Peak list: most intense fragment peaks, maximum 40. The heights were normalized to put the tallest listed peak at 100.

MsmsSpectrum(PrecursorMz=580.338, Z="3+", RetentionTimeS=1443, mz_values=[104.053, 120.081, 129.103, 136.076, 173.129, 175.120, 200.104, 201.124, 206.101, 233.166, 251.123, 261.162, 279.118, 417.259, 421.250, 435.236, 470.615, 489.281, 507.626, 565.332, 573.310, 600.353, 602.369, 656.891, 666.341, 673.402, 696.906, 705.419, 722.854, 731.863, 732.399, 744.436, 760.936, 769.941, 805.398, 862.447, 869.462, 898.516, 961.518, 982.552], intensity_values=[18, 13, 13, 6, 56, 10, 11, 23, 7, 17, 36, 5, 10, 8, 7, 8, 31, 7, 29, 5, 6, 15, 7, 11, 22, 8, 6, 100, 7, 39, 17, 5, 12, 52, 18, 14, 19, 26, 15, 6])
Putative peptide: SIEPLAKAEQEIVRR
Confidence in the match: high, 90%
Calculated monoisotopic mass: 1737.9737 Da; Backbone bonds with an ion: 5 of 14; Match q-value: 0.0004; Taxon: Acididesulfobacillus acetoxydans; Precursor neutral mass: 1737.992 Da; Residues whose order the peaks leave open: S1-I2, A6-R14
Peak assignments:
173.129,a2
175.120,y1
201.124,b2
470.615,y12+++
600.353,y10++
656.891,y11++
696.906,y12-NH3++
705.419,y12++
760.936,y13-H2O++
769.941,y13++
982.552,y8-H2O
Likely also present: FIGPAAISQVR, 2+, precursor 579.84. Ions: b2 261.162, y4 489.281, y5 602.369, y6 673.402, y7 744.436, y9 898.516

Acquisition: The analysed material came from Acididesulfobacillus acetoxydans. Experimental condition: strain: DSM 29876; material: cells; medium: anoxic basal medium with glycerol and yeast extract; time: mid-exponential phase; treatment: sulfate as electron acceptor (20 mM sulfate). Digest: trypsin. The fragmentation method was HCD, and the measurements were made on Orbitrap Exploris 480.